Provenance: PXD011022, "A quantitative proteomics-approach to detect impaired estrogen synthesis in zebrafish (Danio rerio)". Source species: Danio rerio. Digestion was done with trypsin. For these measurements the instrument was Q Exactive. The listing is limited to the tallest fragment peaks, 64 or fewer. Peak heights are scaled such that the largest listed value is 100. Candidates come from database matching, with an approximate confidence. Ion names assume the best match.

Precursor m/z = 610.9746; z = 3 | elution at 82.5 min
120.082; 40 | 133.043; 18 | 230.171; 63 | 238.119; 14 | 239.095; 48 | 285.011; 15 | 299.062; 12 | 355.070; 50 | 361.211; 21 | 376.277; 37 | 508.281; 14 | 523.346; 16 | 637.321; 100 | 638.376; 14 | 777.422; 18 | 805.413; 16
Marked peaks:
376.28: y1 +K(+229.16)
523.35: y2 +F
638.38: y3 +D
361.21: b1 +(+229.16)-M
508.28: b2 +F
637.32: b3 +E
805.41: b5 +PA
777.42: a5
120.08: immonium F
133.04: immonium C(cam)
230.17: tag ion
Call: (+229.16)-MFEPAC(+57.02)LDDFK(+229.16) - 0.99
Chemical formula: C77[13C]8H129N15[15N]2O23S2
Calculated mass: 1829.9098 Da
Error: -4.3 ppm
Intensity explained: 72%
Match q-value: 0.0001
Measured neutral mass: 1829.902 Da